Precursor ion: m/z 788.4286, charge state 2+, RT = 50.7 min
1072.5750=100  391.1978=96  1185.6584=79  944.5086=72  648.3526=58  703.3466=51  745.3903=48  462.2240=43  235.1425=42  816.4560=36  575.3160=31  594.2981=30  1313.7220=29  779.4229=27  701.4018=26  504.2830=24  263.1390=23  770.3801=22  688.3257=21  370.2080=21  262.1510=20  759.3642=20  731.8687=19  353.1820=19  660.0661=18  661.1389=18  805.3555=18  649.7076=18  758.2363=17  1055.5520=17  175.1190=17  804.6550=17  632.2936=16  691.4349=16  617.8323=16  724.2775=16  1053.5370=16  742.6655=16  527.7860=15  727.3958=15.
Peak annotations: {"y1 +R": 175.12, "y2 +S": 262.15, "y4 +AE": 462.22, "y5 +L": 575.32, "y7 +LQ": 816.46, "y8 +Q": 944.51, "y9 +Q": 1072.58, "y11 +QL": 1313.72, "b2 +YV": 263.14, "b3 +Q": 391.20, "b4 +L": 504.28, "b10": 1185.66, "y9-NH3": 1055.55, "y9-H2O++": 527.79, "y11-H2O++": 648.35, "a2": 235.14, "prec-H2O++": 779.42, "internal QLQ": 370.21}
Candidate: YVQLQQLQLAESR (confident)
Elemental formula: C69H114N20O22
Monoisotopic mass: 1574.8417 Da
Explained intensity: 61%
Bond coverage: 10 of 12
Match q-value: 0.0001
From protein: Uncharacterized protein (TGME49_250700, A0A125YPU9)
Taxon: Toxoplasma gondii
Order not fixed by the main ion series: Y1-V2, L7-Q8

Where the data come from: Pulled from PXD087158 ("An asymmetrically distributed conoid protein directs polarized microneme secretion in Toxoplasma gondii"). Sampled organism(s): Toxoplasma gondii ME49. Enzymatic digestion was performed using trypsin.